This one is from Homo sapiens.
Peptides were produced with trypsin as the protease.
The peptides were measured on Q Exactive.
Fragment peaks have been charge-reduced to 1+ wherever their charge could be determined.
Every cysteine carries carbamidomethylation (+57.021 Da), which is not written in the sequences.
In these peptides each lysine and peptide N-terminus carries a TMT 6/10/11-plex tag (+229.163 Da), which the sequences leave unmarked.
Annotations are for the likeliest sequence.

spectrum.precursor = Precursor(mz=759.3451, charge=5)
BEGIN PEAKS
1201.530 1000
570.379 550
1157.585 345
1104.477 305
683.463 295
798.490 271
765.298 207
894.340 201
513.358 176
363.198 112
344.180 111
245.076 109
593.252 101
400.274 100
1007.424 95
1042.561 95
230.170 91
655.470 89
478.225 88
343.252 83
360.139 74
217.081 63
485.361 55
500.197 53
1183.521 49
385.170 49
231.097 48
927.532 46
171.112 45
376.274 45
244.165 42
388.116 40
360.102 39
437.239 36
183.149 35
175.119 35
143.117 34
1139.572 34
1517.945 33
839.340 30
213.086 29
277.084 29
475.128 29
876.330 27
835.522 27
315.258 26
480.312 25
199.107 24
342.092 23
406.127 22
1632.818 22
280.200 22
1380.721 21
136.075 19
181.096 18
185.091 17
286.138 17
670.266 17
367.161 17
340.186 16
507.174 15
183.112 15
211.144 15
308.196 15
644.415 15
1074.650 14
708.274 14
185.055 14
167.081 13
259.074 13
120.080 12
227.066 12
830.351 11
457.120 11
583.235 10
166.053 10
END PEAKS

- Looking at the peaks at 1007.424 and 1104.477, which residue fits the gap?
  Gap 97.053: proline (P), residue mass 97.053.

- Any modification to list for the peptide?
  Yes, report oxidation on M23.

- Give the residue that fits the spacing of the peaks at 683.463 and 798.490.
  The gap amounts to 115.027; the matching residue is aspartate (D) at residue mass 115.027.

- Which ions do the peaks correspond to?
  143.117 -> GL-CO internal, 171.112 -> GL internal, 175.119 -> y1, 181.096 -> PT-H2O internal, 183.149 -> PL-CO internal, 185.091 -> DP-CO internal, 199.107 -> PT internal, 211.144 -> PL internal, 213.086 -> DP internal, 217.081 -> DT internal, 227.066 -> DE-H2O internal, 230.170 -> intact tag, 231.097 -> TE internal, 245.076 -> DE internal, 259.074 -> EM[Oxidation]-H2O internal, 277.084 -> EM[Oxidation] internal, 286.138 -> GID internal, 308.196 -> PPL internal, 315.258 -> a1, 340.186 -> PLE internal, 342.092 -> DED-H2O internal, 343.252 -> b1, 360.102 -> DED internal, 360.139 -> TEE internal, 363.198 -> y3, 385.170 -> DPTA internal, 388.116 -> EEM[Oxidation]-H2O internal, 400.274 -> b2, 406.127 -> EEM[Oxidation] internal, 437.239 -> PPLE internal, 475.128 -> DEDD internal, 478.225 -> y4, 485.361 -> a3, 500.197 -> PTADD internal, 507.174 -> TEEM[Oxidation] internal, 513.358 -> b3, 570.379 -> b4, 593.252 -> y5, 655.470 -> a5, 683.463 -> b5, 708.274 -> y6, 765.298 -> y7, 798.490 -> b6, 876.330 -> y8-H2O, 894.340 -> y8, 927.532 -> b7, 1007.424 -> y9, 1042.561 -> b8, 1104.477 -> y10, 1139.572 -> b9-H2O, 1157.585 -> b9, 1183.521 -> y11-H2O, 1201.530 -> y11

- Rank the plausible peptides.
  LGLGIDEDDPTADDTSAAVTEEM[Oxidation]PPLEGDDDTSR
Estimated probability: 99%

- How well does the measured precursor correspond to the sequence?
  The error is -0.1 ppm, given a calculated m/z of 759.3452.

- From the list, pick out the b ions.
  b1, b2, b3, b4, b5, b6, b7, b8 and b9.